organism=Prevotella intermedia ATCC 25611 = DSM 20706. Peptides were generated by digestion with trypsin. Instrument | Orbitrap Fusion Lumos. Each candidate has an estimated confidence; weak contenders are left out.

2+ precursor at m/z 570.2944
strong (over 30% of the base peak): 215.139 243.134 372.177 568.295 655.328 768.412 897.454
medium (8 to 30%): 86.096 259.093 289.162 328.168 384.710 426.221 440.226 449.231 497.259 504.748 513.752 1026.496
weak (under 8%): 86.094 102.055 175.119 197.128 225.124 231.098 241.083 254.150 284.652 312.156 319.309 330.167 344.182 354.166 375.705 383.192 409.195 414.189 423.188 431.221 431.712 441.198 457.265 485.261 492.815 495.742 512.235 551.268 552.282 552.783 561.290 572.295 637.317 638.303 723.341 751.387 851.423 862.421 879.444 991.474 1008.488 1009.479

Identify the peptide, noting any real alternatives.
LEELSAAHNR
Estimated probability: 0.99
Alternatives: nothing close

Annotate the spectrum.
86.096 [immonium L/I], 102.055 [immonium E], 175.119 [y1], 215.139 [a2], 225.124 [b2-H2O], 231.098 [int. EE-CO], 241.083 [int. EE-H2O], 243.134 [b2], 259.093 [int. EE], 284.652 [y5^2+], 289.162 [y2], 312.156 [int. ELS-H2O], 328.168 [y6^2+], 330.167 [int. ELS], 344.182 [a3], 354.166 [b3-H2O], 372.177 [b3], 375.705 [y7-H2O^2+], 384.710 [y7^2+], 409.195 [y3-NH3], 426.221 [y3], 440.226 [y8-H2O^2+], 449.231 [y8^2+], 457.265 [a4], 485.261 [b4], 497.259 [y4], 504.748 [y9-H2O^2+], 513.752 [y9^2+], 551.268 [y5-NH3], 561.290 [prec-H2O^2+], 568.295 [y5], 572.295 [b5], 637.317 [y6-H2O], 638.303 [y6-NH3], 655.328 [y6], 751.387 [y7-NH3], 768.412 [y7], 851.423 [b8], 879.444 [y8-H2O], 897.454 [y8], 1008.488 [y9-H2O], 1009.479 [y9-NH3], 1026.496 [y9]

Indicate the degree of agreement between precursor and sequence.
m/z calculated: 570.2938. Resulting error: +1.0 ppm.

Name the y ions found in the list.
y1, y2, y3, y4, y5, y6, y7, y8 and y9.

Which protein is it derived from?
Leucine rich repeat protein (PIOMA14_I_1926, A0A0T7AN74), residues 518 to 527 (not unique: other genes encoding it, 11).